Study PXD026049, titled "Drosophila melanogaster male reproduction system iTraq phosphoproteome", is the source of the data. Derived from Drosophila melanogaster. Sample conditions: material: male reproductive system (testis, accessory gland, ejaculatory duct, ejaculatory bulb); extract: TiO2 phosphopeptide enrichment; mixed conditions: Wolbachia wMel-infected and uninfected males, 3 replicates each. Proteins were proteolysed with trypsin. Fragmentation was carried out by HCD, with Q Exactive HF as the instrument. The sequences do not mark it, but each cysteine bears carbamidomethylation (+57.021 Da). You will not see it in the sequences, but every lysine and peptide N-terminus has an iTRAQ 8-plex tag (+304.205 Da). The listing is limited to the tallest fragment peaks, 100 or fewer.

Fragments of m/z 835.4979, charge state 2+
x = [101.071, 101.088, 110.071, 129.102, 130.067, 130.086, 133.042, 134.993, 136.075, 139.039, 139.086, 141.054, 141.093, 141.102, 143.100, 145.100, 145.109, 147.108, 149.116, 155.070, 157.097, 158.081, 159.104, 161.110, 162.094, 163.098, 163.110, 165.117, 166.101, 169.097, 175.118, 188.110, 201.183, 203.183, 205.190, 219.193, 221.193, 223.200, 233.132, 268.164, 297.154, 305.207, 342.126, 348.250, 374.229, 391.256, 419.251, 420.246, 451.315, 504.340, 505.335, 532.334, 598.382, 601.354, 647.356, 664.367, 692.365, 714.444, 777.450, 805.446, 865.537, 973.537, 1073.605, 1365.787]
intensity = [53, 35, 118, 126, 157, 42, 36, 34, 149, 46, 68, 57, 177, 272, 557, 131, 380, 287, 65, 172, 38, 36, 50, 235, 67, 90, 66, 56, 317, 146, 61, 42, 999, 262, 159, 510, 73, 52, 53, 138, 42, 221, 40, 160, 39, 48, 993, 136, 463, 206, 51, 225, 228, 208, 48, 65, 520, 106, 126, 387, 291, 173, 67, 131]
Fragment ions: y1 (451.315); y2 (598.382); y5 (865.537); b1 (419.251); b2 (532.334); b3 (692.365); b4 (805.446); b6 (973.537); a1 (391.256); a2 (504.340); a3 (664.367); a4 (777.450); int PAV (268.164); imm. C(cam) (133.042)
Leading candidate: NICLPAVFK 99%
Modifications: only the fixed ones | Molecular formula: C63[13C]14H128N18[15N]2O18S | Calculated mass: 1668.9847 Da | Bonds covered: 7 of 8 | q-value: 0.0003 | Observed mass: 1668.981 Da | Stretches of unproven order: P5-A6